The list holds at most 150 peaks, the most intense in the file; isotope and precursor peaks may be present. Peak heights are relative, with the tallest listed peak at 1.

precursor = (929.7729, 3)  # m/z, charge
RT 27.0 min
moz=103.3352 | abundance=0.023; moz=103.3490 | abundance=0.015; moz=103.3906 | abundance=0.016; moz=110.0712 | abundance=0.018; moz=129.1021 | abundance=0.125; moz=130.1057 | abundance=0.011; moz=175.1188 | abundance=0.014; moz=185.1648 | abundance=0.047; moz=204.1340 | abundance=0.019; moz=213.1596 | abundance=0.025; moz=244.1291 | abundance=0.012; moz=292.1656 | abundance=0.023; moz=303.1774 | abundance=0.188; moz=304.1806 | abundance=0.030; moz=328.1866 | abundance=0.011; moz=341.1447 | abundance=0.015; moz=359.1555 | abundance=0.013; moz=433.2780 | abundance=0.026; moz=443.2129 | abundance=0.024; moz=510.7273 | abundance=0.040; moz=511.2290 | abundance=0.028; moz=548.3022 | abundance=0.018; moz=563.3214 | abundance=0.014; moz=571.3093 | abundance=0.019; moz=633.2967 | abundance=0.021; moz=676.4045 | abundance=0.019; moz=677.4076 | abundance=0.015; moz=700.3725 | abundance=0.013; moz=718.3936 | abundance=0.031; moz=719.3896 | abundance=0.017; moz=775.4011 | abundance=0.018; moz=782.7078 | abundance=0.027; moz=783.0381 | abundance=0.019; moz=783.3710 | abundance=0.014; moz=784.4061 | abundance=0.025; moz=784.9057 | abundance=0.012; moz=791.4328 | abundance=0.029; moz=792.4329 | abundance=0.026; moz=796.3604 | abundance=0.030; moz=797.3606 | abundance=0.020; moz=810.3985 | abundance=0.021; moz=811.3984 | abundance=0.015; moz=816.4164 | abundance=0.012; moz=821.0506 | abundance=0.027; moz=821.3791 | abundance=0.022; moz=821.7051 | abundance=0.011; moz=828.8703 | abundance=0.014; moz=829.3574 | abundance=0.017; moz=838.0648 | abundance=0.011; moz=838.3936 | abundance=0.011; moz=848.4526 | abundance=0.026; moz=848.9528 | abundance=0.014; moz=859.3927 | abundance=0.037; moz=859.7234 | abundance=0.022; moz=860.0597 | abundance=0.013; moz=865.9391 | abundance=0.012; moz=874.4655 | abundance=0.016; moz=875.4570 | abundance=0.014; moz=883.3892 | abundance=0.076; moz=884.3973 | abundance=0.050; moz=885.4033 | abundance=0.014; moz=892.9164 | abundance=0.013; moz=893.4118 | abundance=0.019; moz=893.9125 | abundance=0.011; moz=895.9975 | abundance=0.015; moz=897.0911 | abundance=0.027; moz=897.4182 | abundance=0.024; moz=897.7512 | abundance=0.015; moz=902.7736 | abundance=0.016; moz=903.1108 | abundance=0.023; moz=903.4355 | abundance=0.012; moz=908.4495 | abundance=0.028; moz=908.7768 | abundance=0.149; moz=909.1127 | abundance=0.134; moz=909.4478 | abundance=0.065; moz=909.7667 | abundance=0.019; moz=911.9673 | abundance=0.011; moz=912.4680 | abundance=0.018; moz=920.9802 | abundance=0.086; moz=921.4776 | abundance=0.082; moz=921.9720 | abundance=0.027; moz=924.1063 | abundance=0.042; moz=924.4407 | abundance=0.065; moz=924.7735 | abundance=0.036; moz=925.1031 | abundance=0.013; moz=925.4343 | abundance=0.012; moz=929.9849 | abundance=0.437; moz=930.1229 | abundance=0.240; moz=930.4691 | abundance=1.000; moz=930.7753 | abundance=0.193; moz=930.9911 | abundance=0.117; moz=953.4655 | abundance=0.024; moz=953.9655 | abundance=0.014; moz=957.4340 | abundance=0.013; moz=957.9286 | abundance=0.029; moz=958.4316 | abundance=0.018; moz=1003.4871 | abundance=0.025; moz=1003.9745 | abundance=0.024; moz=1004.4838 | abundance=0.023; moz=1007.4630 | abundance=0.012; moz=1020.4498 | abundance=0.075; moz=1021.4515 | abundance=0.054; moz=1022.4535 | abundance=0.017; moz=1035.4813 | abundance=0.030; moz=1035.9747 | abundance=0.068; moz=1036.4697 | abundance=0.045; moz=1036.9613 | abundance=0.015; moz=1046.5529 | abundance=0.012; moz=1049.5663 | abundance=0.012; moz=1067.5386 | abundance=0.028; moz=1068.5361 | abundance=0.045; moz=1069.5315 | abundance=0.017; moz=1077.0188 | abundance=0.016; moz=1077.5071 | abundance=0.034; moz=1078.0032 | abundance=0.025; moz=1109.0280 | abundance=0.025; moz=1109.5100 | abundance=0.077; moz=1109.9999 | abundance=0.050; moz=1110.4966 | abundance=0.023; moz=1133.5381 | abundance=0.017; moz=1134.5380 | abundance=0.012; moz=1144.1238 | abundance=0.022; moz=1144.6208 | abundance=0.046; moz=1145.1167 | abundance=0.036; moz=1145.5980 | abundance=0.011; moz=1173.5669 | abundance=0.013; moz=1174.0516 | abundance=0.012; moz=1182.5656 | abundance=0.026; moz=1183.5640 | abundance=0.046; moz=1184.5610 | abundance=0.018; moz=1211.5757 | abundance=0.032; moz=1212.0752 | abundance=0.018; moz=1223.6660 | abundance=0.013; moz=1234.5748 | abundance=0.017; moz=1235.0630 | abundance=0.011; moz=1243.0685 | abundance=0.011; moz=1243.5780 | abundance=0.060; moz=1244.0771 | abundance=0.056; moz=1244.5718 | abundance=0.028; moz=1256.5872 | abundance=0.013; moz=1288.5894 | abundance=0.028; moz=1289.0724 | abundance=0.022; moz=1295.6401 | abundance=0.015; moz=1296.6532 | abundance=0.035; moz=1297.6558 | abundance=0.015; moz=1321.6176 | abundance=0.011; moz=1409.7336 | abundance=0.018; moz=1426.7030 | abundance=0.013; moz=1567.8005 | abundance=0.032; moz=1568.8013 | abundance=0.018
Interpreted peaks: y2 (303.1774), y7 (883.3892), y8 (1020.4498), y18++ isotope (1035.9747), prec-NH3+++ isotope (924.4407), y8 isotope (1021.4515), y7 isotope (884.3973), a2 (185.1648), y18++ 2nd isotope (1036.4697), prec-NH3+++ (924.1063), y8++ (510.7273), prec-NH3+++ 2nd isotope (924.7735), y18++ (1035.4813), y6 (796.3604), y2 isotope (304.1806), y16++ isotope (957.9286), y8++ isotope (511.2290), b2 (213.1596), b4 (443.2129), y5 (633.2967), y6 isotope (797.3606), b5 (571.3093), y15++ isotope (893.4118), imm(H) (110.0712), y16++ 2nd isotope (958.4316), b7 (775.4011), y10 (1234.5748), y9 (1133.5381), y8 2nd isotope (1022.4535), b8 (874.4655), y14++ (828.8703), y7 2nd isotope (885.4033), y1 (175.1188), internal DDK (359.1555), y15++ (892.9164), y16++ (957.4340), prec-NH3+++ 3rd isotope (925.1031), b6-H2O (700.3725), y9 isotope (1134.5380), y16-CH4SO++ (925.4343), b3 (328.1866), y15++ 2nd isotope (893.9125), b22++ (1243.0685), y11 (1321.6176)
First choice: VLDDKFGVEKGM(ox)MSTIHSYTNDQR
How sure: possible, 55%
Not ruled out: VLDDKFGVEKGMM(ox)STIHSYTNDQR, possible, 45%
The peaks do not settle the modification site.
Further peaks fit a co-eluting peptide: YKGTLLDGTVFDDTKGK, 2+, precursor 929.49. Ions: y2 (204.1340), b2 (292.1656), y4 (433.2780), y5 (548.3022), b5 (563.3214), b6 (676.4045), b7 (791.4328), y7 (810.3985), b8 (848.4526), y10 (1067.5386), y11 (1182.5656), y12 (1295.6401)

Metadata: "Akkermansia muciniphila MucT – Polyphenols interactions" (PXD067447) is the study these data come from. Sample origin: Akkermansia muciniphila ATCC BAA-835. Conditions of this sample: strain: MucT (ATCC BAA-835); material: cells; medium: basal medium; treatment: vehicle control; time: 21 h. Proteins were cut into peptides with trypsin. Acquisition: HCD on Orbitrap Exploris 480.